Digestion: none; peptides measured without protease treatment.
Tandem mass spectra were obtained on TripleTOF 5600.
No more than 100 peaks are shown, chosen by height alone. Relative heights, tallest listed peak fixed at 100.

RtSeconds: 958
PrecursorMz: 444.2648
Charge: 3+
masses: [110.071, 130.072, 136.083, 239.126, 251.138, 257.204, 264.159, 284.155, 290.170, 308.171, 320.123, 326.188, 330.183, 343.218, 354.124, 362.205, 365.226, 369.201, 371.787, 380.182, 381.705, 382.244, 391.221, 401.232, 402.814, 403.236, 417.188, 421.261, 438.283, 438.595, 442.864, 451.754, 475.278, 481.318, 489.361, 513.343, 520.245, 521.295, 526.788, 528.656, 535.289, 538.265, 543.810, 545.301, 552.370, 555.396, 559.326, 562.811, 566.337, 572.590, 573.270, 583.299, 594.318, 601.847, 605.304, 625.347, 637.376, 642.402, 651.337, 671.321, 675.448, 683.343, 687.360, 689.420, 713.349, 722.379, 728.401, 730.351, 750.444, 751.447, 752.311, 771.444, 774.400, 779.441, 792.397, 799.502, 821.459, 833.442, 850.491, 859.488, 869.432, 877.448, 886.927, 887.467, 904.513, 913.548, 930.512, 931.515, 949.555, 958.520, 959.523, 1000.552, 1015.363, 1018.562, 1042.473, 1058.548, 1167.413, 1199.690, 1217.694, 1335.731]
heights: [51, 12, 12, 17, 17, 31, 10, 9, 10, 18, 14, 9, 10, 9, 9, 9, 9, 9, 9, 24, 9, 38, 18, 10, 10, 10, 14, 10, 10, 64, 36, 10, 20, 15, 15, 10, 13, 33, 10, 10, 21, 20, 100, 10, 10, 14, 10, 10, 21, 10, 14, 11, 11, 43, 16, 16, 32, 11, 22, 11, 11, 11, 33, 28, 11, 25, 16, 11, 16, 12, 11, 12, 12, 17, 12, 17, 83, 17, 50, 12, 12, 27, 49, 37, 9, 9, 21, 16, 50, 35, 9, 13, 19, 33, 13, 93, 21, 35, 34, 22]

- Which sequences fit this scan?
  KAISLEHAVHII
Confidence: very high
Alternatives: none

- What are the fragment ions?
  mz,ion
110.071,imm. H
308.171,int. HAV
381.705,b(7)-NH3^2
382.244,y(3)
421.261,int. AVHI
438.595,precursor-NH3^3
475.278,b(9)^2
481.318,y(4)
513.343,b(5)
535.289,b(10)-NH3^2
543.810,b(10)^2
566.337,y(10)^2
601.847,y(11)^2
625.347,b(6)-NH3
689.420,y(6)
751.447,a(7)
779.441,b(7)
833.442,b(8)-NH3
850.491,b(8)
913.548,y(8)-H2O
949.555,b(9)
1000.552,y(9)-H2O
1018.562,y(9)
1199.690,b(11)

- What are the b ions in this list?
  b5, b7, b8, b9, b10 and b11.

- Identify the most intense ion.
  m/z 543.810, ion b(10)^2, the first 10 residues (KAISLEHAVH), charge 2+.

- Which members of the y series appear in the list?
  y3, y4, y6, y9, y10 and y11.